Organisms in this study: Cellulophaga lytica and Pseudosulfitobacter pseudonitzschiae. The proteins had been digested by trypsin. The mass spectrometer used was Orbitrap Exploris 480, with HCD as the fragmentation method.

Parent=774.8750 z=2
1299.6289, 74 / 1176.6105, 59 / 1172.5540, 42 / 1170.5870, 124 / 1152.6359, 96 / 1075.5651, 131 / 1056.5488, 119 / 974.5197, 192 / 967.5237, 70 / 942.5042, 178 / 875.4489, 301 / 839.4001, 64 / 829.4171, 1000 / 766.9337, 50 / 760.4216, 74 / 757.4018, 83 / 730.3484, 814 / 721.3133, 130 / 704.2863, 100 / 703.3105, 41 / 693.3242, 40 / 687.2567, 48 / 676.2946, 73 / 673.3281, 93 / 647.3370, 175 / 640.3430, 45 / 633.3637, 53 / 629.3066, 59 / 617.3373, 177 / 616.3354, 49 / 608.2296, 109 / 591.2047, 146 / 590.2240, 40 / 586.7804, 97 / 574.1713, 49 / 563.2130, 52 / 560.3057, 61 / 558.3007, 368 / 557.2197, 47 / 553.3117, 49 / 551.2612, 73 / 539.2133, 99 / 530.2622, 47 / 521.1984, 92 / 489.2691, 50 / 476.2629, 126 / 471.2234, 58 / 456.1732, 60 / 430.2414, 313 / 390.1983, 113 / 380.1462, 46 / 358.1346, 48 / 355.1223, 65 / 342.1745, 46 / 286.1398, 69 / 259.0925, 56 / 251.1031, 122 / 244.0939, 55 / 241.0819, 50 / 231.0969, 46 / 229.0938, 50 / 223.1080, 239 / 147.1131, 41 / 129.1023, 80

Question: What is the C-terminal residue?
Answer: K, lysine.

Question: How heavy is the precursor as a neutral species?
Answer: That works out to 1547.735 Da: (m/z − 1.00728) × 2.

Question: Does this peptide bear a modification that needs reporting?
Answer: None to report.

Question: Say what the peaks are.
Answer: 147.1131: y1, 390.1983: y3, 489.2691: y4, 560.3057: y5, 647.3370: y6, 760.4216: y7, 875.4489: y8, 974.5197: y9, 1075.5651: y10, 1176.6105: y11, 259.0925: b2, 129.1023: y1-H2O, 241.0819: b2-H2O, 355.1223: b3-H2O, 456.1732: b4-H2O, 557.2197: b5-H2O, 231.0969: a2

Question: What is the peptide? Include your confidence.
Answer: EENTTVDISAVNEK
Assignment confidence: 0.99
Another precursor seems to contribute: SYENNIVGDGAPTGR/2 at m/z 775.37, with 251.1031: b2, 380.1462: b3, 430.2414: y4, 558.3007: y6, 608.2296: b5, 673.3281: y7, 721.3133: b6, 730.3484: y8, 829.4171: y9, 942.5042: y10, 1056.5488: y11, 1170.5870: y12, 1299.6289: y13